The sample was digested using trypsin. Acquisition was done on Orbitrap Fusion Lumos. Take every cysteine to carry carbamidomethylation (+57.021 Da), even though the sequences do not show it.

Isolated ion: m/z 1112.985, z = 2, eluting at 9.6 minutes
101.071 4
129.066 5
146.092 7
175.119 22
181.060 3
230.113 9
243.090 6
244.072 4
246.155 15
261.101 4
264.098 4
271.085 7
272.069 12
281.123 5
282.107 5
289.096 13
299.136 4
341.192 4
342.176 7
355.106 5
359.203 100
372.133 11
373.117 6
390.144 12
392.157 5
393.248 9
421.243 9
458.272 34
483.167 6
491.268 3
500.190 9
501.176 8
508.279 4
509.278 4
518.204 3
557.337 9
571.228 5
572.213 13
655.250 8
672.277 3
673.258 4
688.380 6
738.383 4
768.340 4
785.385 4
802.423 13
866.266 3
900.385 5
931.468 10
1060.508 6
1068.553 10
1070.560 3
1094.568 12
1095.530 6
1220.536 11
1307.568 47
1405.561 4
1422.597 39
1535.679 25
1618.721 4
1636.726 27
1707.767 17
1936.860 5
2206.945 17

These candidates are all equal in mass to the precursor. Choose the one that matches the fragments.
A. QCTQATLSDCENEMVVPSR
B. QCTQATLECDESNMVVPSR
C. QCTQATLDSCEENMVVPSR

C
b and y ions matched to peaks: 17 for A, 15 for B and 19 for C.

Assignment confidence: 99%
Explained peaks: 101.071 a1, 175.119 y1, 230.113 internal-TQ, 261.101 a2, 271.085 b2-H2O, 272.069 b2-NH3, 289.096 b2, 341.192 y3-H2O, 342.176 y3-NH3, 359.203 y3, 372.133 b3-H2O, 373.117 b3-NH3, 390.144 b3, 458.272 y4, 500.190 b4-H2O, 501.176 b4-NH3, 518.204 b4, 557.337 y5, 571.228 b5-H2O, 572.213 b5-NH3, 672.277 b6-H2O, 673.258 b6-NH3, 688.380 y6, 768.340 y13++, 802.423 y7, 900.385 b8-H2O, 931.468 y8, 1060.508 y9, 1220.536 y10, 1307.568 y11, 1422.597 y12, 1535.679 y13, 1618.721 y14-H2O, 1636.726 y14, 1707.767 y15, 1936.860 y17